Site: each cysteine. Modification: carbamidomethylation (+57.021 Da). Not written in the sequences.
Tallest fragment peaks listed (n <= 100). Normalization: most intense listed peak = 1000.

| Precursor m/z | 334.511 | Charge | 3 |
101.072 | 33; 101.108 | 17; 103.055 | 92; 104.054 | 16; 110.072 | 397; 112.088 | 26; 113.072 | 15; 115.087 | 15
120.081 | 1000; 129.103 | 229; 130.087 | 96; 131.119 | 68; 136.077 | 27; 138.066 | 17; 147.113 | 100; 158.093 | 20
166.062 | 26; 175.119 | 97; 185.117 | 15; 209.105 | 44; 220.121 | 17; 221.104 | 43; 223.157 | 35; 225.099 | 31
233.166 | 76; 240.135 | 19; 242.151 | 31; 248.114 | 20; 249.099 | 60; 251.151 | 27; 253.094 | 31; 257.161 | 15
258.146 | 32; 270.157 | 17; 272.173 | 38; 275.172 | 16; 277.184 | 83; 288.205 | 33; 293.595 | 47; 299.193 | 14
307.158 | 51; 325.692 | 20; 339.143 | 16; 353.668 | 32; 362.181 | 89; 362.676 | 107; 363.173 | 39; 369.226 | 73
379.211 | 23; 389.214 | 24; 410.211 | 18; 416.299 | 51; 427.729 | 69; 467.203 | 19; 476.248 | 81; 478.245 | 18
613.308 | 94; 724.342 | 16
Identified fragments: {"120.081": "imm. F", "110.072": "imm. H", "129.103": "y1-H2O", "362.676": "y6-NH3++", "147.113": "y1", "130.087": "y1-NH3", "613.308": "b5", "362.181": "y6-H2O++", "476.248": "y4", "233.166": "a2", "427.729": "y7++", "307.158": "b5++", "101.072": "imm. Q", "258.146": "y2-NH3", "242.151": "LQ internal", "225.099": "HS internal", "389.214": "b3", "379.211": "LQH internal", "467.203": "QHSN internal", "101.108": "imm. K", "275.172": "y2", "724.342": "y6-NH3", "339.143": "HSN internal", "257.161": "y2-H2O"}
Top candidate: FLQHSNQK - firm, 99%
PTMs: none
Elemental formula: C44H68N14O13
Matched intensity: 69%
Species: Homo sapiens
Residues whose order the peaks leave open: L2-Q3

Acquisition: Taxon: Homo sapiens. Recorded for this sample: material: cells; extract: HLA class I bound peptides (immunoprecipitation); fraction: SCX fraction 3. Peptides were fragmented with HCD.